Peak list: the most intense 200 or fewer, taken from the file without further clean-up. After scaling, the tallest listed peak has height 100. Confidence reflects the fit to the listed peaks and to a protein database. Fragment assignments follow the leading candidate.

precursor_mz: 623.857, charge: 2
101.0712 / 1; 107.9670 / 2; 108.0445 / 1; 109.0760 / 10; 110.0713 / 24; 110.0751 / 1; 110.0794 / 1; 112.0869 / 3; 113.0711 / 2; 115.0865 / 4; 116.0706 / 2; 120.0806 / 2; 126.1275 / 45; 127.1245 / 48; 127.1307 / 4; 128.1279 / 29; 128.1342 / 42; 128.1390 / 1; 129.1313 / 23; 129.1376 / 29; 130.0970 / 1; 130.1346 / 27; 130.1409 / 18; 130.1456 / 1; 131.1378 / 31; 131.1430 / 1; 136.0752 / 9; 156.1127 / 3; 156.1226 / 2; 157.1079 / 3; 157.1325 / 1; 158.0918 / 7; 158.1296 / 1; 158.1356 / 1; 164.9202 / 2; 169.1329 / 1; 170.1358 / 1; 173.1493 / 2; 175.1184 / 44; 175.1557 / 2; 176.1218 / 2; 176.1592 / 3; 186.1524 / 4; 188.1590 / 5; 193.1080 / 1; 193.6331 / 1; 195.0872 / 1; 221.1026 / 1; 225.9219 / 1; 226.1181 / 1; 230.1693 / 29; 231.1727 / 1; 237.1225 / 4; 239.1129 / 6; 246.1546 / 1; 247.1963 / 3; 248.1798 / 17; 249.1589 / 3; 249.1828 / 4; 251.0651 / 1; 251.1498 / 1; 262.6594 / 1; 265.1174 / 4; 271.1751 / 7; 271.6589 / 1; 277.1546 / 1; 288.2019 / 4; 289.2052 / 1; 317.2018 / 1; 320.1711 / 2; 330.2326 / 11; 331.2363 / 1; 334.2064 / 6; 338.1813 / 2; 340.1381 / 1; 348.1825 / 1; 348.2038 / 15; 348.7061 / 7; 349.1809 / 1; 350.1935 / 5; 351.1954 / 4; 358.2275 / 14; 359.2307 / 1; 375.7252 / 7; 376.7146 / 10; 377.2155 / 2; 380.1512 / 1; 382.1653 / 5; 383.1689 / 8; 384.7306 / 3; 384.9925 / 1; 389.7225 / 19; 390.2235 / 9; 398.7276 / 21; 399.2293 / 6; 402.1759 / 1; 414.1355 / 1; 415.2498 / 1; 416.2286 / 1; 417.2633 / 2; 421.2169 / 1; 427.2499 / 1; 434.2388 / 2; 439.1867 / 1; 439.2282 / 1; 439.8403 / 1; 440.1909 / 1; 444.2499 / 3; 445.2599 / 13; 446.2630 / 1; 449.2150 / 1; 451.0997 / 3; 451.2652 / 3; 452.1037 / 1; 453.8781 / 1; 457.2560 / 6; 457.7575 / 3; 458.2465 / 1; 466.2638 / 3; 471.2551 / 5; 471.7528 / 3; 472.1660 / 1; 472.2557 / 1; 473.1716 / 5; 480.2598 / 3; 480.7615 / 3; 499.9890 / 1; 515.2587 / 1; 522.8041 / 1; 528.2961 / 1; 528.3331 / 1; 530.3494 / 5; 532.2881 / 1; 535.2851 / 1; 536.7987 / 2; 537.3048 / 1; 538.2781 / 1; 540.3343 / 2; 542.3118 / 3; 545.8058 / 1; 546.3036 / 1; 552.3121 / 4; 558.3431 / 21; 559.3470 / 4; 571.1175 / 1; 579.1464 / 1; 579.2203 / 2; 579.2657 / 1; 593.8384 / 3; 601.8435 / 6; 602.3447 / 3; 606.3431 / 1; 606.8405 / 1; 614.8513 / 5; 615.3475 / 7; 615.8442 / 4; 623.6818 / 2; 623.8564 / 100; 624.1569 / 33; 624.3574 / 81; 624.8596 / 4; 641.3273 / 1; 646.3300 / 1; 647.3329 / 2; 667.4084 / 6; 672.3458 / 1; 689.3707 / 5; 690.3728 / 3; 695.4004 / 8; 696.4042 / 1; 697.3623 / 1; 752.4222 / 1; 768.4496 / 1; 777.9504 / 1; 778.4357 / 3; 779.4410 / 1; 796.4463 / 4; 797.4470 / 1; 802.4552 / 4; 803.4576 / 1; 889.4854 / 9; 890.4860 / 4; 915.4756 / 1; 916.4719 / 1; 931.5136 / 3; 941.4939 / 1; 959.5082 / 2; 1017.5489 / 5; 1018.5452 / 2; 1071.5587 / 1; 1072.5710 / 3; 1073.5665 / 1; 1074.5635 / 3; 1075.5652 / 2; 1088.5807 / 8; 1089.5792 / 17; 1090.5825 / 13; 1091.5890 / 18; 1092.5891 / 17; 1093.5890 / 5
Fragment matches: 175.1184 (y1 +R), 288.2019 (y2 +L), 451.2652 (y3 +Y), 552.3121 (y4 +T), 689.3707 (y5 +H), 802.4552 (y6 +L), 889.4854 (y7 +S), 358.2275 (b1 +(tmt)-Q), 445.2599 (b2 +S), 558.3431 (b3 +L), 695.4004 (b4 +H), 348.2038 (b4^2), 796.4463 (b5 +T), 398.7276 (b5^2), 959.5082 (b6 +Y), 480.2598 (b6^2), 536.7987 (b7^2 +L), 157.1079 (y1-H2O), 158.0918 (y1-NH3), 271.1751 (y2-NH3), 434.2388 (y3-NH3), 535.2851 (y4-NH3), 672.3458 (y5-NH3), 427.2499 (b2-H2O), 540.3343 (b3-H2O), 778.4357 (b5-H2O), 389.7225 (b5-H2O^2), 941.4939 (b6-H2O), 471.2551 (b6-H2O^2), 330.2326 (a1), 417.2633 (a2), 530.3494 (a3), 667.4084 (a4), 768.4496 (a5), 931.5136 (a6), 614.8513 (prec-H2O^2), 615.3475 (prec-NH3^2), 623.8564 (prec^2), 221.1026 (HT-H2O internal), 237.1225 (TY-CO internal), 239.1129 (HT internal), 249.1589 (YL-CO internal), 251.1498 (LH internal), 265.1174 (TY internal), 277.1546 (YL internal), 320.1711 (SLH-H2O internal), 338.1813 (SLH internal), 402.1759 (HTY internal), 439.2282 (SLHT internal), 515.2587 (LHTY internal), 101.0712 (imm(Q)), 110.0713 (imm(H)), 112.0869 (imm(R-NH3)), 136.0752 (imm(Y)), 230.1693 (intact tag), 126.1275 (tag reporter), 127.1245 (tag reporter), 127.1307 (tag reporter), 128.1279 (tag reporter), 128.1342 (tag reporter), 128.1390 (tag reporter), 129.1313 (tag reporter), 129.1376 (tag reporter), 130.1346 (tag reporter), 130.1409 (tag reporter), 130.1456 (tag reporter), 131.1378 (tag reporter), 131.1430 (tag reporter), 176.1218 (y1 iso1), 231.1727 (intact tag iso1), 289.2052 (y2 iso1), 331.2363 (a1 iso1), 348.7061 (b4^2 iso1), 359.2307 (b1 iso1), 390.2235 (b5-H2O^2 iso1), 399.2293 (b5^2 iso1), 446.2630 (b2 iso1), 471.7528 (b6-H2O^2 iso1), 472.2557 (b6-H2O^2 iso2), 480.7615 (b6^2 iso1), 537.3048 (b7^2 iso1), 559.3470 (b3 iso1), 615.8442 (prec-NH3^2 iso1), 624.3574 (prec^2 iso1), 624.8596 (prec^2 iso2), 690.3728 (y5 iso1), 696.4042 (b4 iso1), 779.4410 (b5-H2O iso1), 797.4470 (b5 iso1), 803.4576 (y6 iso1), 890.4860 (y7 iso1)
Best hit: (tmt)-QSLHTYLR (confidence 0.99)
Mods: a TMT 6/10/11-plex tag on the N-terminus
Chemical formula: C53[13C]4H92N15[15N]O15
Taxon: Mus musculus
Measured neutral mass: 1245.699 Da
Order not fixed by the main ion series: none

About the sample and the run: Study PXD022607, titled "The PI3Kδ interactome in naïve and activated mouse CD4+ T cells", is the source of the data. The sample was prepared from Mus musculus. The sample was digested using trypsin. Instrument: Q Exactive Plus; fragmentation: HCD.